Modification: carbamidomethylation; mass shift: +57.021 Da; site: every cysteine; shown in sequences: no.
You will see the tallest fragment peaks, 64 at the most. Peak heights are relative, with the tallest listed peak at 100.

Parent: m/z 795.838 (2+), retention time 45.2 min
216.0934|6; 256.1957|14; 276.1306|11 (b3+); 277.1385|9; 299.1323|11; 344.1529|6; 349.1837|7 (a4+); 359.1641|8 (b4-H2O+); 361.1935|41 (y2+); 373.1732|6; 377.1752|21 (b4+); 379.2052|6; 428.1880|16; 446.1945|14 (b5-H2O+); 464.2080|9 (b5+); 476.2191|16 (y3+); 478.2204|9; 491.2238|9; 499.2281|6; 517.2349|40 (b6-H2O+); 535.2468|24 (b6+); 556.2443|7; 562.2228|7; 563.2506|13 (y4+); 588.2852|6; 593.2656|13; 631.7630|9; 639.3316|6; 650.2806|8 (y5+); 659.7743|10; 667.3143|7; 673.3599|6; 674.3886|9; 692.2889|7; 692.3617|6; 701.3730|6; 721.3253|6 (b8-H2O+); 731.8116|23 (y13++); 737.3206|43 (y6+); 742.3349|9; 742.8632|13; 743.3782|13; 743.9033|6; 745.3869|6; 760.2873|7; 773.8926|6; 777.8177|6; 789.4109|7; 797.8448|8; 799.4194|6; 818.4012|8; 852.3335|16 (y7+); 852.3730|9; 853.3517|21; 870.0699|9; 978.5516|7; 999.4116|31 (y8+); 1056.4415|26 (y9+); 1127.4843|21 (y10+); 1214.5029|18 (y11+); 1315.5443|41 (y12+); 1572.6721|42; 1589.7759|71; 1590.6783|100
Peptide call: GAFTSAGFDSSSDWR - confident, 99%
Elemental formula: C69H95N19O25
Theoretical neutral mass: 1589.6746 Da
Explained intensity: 44%
Bond coverage: 12 of 14
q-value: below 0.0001
Order not fixed by the main ion series: G1-A2, W14-R15

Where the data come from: Digestion: trypsin.